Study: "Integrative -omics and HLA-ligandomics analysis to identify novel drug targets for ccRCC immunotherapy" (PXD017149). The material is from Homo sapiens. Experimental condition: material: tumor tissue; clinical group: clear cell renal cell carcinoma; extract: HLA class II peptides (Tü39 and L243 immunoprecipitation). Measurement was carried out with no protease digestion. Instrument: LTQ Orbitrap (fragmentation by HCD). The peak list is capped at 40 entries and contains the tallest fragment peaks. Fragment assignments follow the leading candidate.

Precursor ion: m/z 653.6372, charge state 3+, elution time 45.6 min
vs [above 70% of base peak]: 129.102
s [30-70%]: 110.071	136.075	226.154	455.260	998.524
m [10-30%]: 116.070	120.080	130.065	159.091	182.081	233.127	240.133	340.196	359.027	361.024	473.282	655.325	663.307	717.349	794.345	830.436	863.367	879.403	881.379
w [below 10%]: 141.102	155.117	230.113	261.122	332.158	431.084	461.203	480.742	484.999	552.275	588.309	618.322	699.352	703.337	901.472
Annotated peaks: 116.070 y1; 230.113 y2; 455.260 y4; 618.322 y5; 663.307 b6; 332.158 b6 2+; 794.345 b7; 881.379 b8; 340.196 y3-H2O; 863.367 b8-H2O; 461.203 internal PYAE; 120.080 imm F; 136.075 imm Y
Interpretation: KSGDFQMSPYAEYPKNP (prob. 0.90)
Modified residues: none
Error: +0.9 ppm
Explained intensity: 31%
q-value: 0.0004
Source protein: Protein HEG homolog 1 (HEG1, Q9ULI3)
Precursor neutral mass: 1957.890 Da